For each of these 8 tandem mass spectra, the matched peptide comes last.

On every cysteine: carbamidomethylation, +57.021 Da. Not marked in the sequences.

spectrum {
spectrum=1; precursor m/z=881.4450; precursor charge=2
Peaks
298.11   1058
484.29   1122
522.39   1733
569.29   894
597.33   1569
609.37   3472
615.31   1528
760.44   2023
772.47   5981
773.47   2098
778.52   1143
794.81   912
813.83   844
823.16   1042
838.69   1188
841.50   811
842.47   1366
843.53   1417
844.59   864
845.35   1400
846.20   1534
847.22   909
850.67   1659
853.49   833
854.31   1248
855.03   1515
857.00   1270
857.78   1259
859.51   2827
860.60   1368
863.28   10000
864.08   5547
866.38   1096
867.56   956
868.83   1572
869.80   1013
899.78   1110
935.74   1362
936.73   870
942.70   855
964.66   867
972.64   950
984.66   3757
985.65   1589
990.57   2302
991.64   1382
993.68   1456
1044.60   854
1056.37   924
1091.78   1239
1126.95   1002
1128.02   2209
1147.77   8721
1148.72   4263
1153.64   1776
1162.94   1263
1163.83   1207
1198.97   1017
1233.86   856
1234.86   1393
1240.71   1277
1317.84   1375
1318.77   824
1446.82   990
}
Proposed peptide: EWEGIYVLYSYLAR, 99%
Modifications: none; Chemical formula: C85H120N18O23; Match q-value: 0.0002; Source protein: Uncharacterized protein (CHLRE_12g520600v5, A8J5Y7); Location: 127-140; Order not fixed by the main ion series: E1-W2, G4-I5, V7-L8, Y11-R14
What each peak is: 298.11 -> b2-H2O | 484.29 -> b4-H2O | 522.39 -> y4 | 597.33 -> b5-H2O | 609.37 -> y5 | 615.31 -> b5 | 760.44 -> b6-H2O | 772.47 -> y6 | 773.47 -> y6 iso1 | 778.52 -> b6 | 859.51 -> b7-H2O | 860.60 -> b7-H2O iso1 | 972.64 -> b8-H2O | 984.66 -> y8 | 985.65 -> y8 iso1 | 990.57 -> b8 | 991.64 -> b8 iso1 | 1147.77 -> y9 | 1148.72 -> y9 iso1 | 1153.64 -> b9 | 1240.71 -> b10 | 1317.84 -> y11 | 1318.77 -> y11 iso1 | 1446.82 -> y12

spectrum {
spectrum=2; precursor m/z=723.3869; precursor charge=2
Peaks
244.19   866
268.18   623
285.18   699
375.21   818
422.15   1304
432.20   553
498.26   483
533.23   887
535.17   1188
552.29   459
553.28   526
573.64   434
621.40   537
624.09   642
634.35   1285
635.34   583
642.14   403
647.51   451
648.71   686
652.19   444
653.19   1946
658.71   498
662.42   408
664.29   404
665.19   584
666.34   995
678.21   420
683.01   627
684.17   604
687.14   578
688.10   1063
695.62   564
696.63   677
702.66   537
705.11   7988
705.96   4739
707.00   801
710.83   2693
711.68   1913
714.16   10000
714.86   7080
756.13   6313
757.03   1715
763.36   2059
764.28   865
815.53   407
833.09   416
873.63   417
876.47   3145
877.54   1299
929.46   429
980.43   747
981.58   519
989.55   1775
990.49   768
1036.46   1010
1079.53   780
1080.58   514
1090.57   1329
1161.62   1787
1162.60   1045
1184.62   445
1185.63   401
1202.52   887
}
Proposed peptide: QGVATLLETTGMPK, 99%
Modifications: none; Chemical formula: C62H108N16O21S; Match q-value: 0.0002; Source protein: Uncharacterized protein (CHLRE_10g420700v5, A8ICT4); Location: 57-70; Order not fixed by the main ion series: Q1-V3, P13-K14
What each peak is: 244.19 -> y2 | 268.18 -> b3-NH3 | 285.18 -> b3 | 375.21 -> y3 | 432.20 -> y4 | 533.23 -> y5 | 552.29 -> b6-H2O | 553.28 -> b6-NH3 | 634.35 -> y6 | 635.34 -> y6 iso1 | 666.34 -> b7-NH3 | 714.16 -> prec-H2O++ | 763.36 -> y7 | 764.28 -> y7 iso1 | 876.47 -> y8 | 877.54 -> y8 iso1 | 989.55 -> y9 | 990.49 -> y9 iso1 | 1090.57 -> y10 | 1161.62 -> y11 | 1162.60 -> y11 iso1 | 1184.62 -> b12-H2O | 1202.52 -> b12

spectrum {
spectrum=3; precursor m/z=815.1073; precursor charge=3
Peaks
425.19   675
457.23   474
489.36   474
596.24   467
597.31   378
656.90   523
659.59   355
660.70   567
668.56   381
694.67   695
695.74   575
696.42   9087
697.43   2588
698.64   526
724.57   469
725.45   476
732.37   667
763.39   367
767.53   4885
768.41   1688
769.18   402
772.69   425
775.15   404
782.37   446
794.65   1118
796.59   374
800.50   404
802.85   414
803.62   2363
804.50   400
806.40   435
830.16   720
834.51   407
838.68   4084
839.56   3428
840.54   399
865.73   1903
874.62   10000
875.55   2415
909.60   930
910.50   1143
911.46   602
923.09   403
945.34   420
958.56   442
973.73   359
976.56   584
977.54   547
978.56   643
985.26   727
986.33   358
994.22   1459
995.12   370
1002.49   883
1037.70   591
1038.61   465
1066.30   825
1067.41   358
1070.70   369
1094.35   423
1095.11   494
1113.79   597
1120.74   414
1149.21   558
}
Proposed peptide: SAAGKPQAQPVAAASAGAAAAPAAPAAAK, 90%
Modifications: none; Chemical formula: C105H175N33O34; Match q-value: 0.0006; Source protein: Uncharacterized protein (CHLRE_09g400664v5, A0A2K3DEY4); Location: 1032-1060; Order not fixed by the main ion series: S1-S15, G17-A18, P25-A27
What each peak is: 668.56 -> b15++ | 696.42 -> y8 | 697.43 -> y8 iso1 | 767.53 -> y9 | 768.41 -> y9 iso1 | 794.65 -> b19-H2O++ or y20-NH3++ | 838.68 -> y10 | 865.73 -> b21-H2O++ | 874.62 -> b21++ | 909.60 -> y11 | 923.09 -> b22++ | 994.22 -> b24++ | 1037.70 -> y13 | 1038.61 -> y13 iso1 | 1113.79 -> b27++ | 1149.21 -> b28++

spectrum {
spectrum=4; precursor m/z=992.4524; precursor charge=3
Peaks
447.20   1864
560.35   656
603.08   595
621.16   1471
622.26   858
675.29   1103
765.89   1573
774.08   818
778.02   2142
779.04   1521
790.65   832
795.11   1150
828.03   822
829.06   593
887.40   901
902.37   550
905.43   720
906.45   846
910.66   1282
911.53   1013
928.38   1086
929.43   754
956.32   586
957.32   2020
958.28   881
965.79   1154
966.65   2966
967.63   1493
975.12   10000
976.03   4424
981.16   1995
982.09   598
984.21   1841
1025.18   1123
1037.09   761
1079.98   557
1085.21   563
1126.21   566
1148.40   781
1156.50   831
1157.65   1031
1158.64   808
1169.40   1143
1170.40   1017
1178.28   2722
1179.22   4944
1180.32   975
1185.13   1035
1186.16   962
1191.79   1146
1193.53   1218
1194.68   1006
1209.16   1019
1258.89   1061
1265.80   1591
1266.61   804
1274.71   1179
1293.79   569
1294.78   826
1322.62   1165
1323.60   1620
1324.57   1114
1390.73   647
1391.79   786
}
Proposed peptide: QCTACPPLDLGGGNLVEQCTEDLGSQR, 90%
Modifications: only the fixed ones; Chemical formula: C119H195N37O46S3; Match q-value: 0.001; Order not fixed by the main ion series: Q1-C5, P6-L8, D9-L10, G11-L15, T20-E21, G24-R27
What each peak is: 447.20 -> y4 | 560.35 -> y5 | 603.08 -> b5-H2O | 621.16 -> b5 | 675.29 -> y6 | 778.02 -> b15++ | 887.40 -> y8-H2O | 905.43 -> y8 | 910.66 -> y17++ | 928.38 -> b8 | 929.43 -> b8 iso1 | 956.32 -> b18++ | 1156.50 -> b10 | 1178.28 -> y22++ | 1193.53 -> y10 | 1194.68 -> y10 iso1 | 1322.62 -> y11

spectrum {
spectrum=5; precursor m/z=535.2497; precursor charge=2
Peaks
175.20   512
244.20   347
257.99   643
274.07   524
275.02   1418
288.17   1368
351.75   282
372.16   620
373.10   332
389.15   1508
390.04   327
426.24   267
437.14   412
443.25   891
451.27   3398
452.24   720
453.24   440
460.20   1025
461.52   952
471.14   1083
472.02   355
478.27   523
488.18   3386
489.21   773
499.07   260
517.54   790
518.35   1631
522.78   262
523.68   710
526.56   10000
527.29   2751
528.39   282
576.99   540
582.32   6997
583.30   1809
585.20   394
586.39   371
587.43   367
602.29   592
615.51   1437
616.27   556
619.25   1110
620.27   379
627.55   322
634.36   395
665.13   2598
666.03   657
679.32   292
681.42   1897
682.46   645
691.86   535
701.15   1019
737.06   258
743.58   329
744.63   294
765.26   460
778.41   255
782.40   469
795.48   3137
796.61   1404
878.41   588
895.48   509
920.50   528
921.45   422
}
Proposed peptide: CNNVMYLR, 99%
Modifications: only the fixed ones; Chemical formula: C44H72N14O13S2; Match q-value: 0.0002; Source protein: Sm protein F (CHLRE_05g241300v5, A8J834); Location: 68-75; Order not fixed by the main ion series: C1-N2
What each peak is: 175.20 -> y1 | 257.99 -> b2-NH3 | 275.02 -> b2 | 288.17 -> y2 | 372.16 -> b3-NH3 | 389.15 -> b3 | 390.04 -> b3 iso1 | 451.27 -> y3 | 452.24 -> y3 iso1 | 460.20 -> a4 | 471.14 -> b4-NH3 | 472.02 -> b4-NH3 iso1 | 488.18 -> b4 | 489.21 -> b4 iso1 | 526.56 -> prec-H2O++ | 582.32 -> y4 | 583.30 -> y4 iso1 | 602.29 -> b5-NH3 | 619.25 -> b5 | 620.27 -> b5 iso1 | 681.42 -> y5 | 682.46 -> y5 iso1 | 765.26 -> b6-NH3 | 778.41 -> y6-NH3 | 782.40 -> b6 | 795.48 -> y6 | 796.61 -> y6 iso1 | 878.41 -> b7-NH3 | 895.48 -> b7

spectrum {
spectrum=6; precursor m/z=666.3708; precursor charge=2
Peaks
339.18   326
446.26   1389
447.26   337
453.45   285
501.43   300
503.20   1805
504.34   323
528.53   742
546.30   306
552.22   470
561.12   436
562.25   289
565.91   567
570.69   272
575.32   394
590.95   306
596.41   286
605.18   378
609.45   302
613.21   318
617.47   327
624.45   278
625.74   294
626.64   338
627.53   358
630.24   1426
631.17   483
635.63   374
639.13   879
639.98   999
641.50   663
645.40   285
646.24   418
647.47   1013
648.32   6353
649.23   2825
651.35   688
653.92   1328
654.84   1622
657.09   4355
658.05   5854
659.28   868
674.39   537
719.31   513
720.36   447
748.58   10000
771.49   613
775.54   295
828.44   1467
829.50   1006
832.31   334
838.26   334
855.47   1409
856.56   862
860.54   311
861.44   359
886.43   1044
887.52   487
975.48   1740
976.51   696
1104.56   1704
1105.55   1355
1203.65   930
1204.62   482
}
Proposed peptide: KVEFGLPDLASR, 99%
Modifications: none; Chemical formula: C60H98N16O18; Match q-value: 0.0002; Source protein: AAA+ ATPase domain-containing protein (CHLRE_14g625400v5, A8IV67); Location: 334-345; Order not fixed by the main ion series: G5-L6, P7-D8, L9-R12
What each peak is: 339.18 -> b3-H2O | 446.26 -> y4 | 447.26 -> y4 iso1 | 657.09 -> prec-H2O++ | 674.39 -> b6 | 828.44 -> y8 | 829.50 -> y8 iso1 | 886.43 -> b8 | 887.52 -> b8 iso1 | 975.48 -> y9 | 976.51 -> y9 iso1 | 1104.56 -> y10 | 1105.55 -> y10 iso1 | 1203.65 -> y11 | 1204.62 -> y11 iso1

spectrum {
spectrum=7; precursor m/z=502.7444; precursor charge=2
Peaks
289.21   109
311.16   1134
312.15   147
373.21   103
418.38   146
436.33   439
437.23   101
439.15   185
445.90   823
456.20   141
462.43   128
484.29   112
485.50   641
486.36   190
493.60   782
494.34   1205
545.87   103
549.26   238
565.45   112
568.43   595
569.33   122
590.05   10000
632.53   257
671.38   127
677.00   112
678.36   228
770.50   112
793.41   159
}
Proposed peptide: NPDEIFNR, 99%
Modifications: none; Chemical formula: C43H65N13O15; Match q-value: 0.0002; Source protein: Centrosomal protein of 104 kDa (CHLRE_10g431150v5, A0A2K3D9W0); Location: 293-300; Order not fixed by the main ion series: P2-D3, F6-R8
What each peak is: 436.33 -> y3 | 437.23 -> y3 iso1 | 445.90 -> y7++ | 549.26 -> y4 | 678.36 -> y5

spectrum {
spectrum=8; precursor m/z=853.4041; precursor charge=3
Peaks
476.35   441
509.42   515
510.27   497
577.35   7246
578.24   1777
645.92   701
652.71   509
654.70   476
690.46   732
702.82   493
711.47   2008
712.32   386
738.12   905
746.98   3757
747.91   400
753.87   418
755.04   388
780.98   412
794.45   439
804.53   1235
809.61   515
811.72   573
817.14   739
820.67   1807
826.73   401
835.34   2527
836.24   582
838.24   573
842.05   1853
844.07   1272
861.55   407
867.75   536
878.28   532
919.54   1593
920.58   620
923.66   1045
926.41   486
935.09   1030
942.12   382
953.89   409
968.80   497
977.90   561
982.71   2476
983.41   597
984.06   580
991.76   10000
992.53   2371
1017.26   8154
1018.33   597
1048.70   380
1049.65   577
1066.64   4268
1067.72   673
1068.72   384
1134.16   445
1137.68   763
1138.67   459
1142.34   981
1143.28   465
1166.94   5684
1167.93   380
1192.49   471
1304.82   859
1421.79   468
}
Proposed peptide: EYSAAMRPSDEALAFDNLPGFTR, 99%
Modifications: none; Chemical formula: C112H168N30O37S; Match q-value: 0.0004; Source protein: Cupin type-2 domain-containing protein (CHLRE_06g290000v5, A0A2K3DQ72); Location: 46-68; Order not fixed by the main ion series: E1-L13, P19-F21, T22-R23
What each peak is: 577.35 -> y5 | 578.24 -> y5 iso1 | 690.46 -> y6 | 711.47 -> b13++ | 738.12 -> b14-H2O++ | 746.98 -> b14++ | 804.53 -> y7 | 820.67 -> b15++ | 919.54 -> y8 | 920.58 -> y8 iso1 | 935.09 -> b17++ | 982.71 -> b18-H2O++ | 991.76 -> b18++ | 1066.64 -> y9 | 1067.72 -> y9 iso1 | 1137.68 -> y10 | 1138.67 -> y10 iso1 | 1142.34 -> b21++ | 1304.82 -> y12-NH3 | 1421.79 -> b13

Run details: Sample: Chlamydomonas reinhardtii. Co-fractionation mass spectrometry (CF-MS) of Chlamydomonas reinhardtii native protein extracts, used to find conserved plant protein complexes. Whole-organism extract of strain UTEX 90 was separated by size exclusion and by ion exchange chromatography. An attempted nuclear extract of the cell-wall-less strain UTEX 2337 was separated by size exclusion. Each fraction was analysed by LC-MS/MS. Native lysis (liquid N2 grinding, freeze-thaw, NP40 buffer, sonication) or CelLytic PN nuclear extraction; SEC (BioSep-SEC-s4000) or mixed-bed ion exchange (PolyWAX-PolyWAX-PolyCAT); trypsin digestion (SP3 or in solution); C18 desalting; 75 min topspeed CID LC-MS/MS on Orbitrap Fusion or Fusion Lumos. Peptides were generated by digestion with trypsin. Fragment m/z values are accurate only to about 0.5.